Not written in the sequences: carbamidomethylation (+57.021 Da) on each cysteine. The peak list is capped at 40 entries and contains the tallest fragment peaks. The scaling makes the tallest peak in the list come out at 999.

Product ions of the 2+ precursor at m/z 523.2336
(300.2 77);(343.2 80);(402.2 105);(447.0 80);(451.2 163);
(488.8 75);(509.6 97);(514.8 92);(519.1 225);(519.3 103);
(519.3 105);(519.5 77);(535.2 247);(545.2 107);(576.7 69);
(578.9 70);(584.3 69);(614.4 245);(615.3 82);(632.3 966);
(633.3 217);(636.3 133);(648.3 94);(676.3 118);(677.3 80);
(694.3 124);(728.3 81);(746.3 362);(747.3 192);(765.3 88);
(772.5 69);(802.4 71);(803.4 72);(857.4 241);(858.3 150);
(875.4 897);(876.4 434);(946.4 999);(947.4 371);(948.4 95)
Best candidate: VAENPHSEY
Conf.: near certain
Close rivals: none
Modified residues: none
Chemical formula: C45H64N12O17
Mass error: +1.3 ppm
Explained intensity: 65%
Bonds covered: 6 of 8
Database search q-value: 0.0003
Source protein: Protein dpy-30 homolog (DPY30, Q9C005)
Order not shown by the fragments: S7-Y9
Matched peaks:
y4 535.2
y5 632.3
y6 746.3
y7 875.4
y8 946.4
b3 300.2
b6 648.3
y6-H2O 728.3
y7-H2O 857.4
y5 13C 633.3
y6 13C 747.3
y7 13C 876.4
y8 13C 947.4

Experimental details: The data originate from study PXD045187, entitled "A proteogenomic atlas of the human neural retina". The sample is from Homo sapiens. Sample conditions: material: neural retina; clinical group: healthy (no visual impairment). Proteolysis was carried out with chymotrypsin. The data come from timsTOF Pro 2. MS2 resolution: low (0.5 m/z tolerance).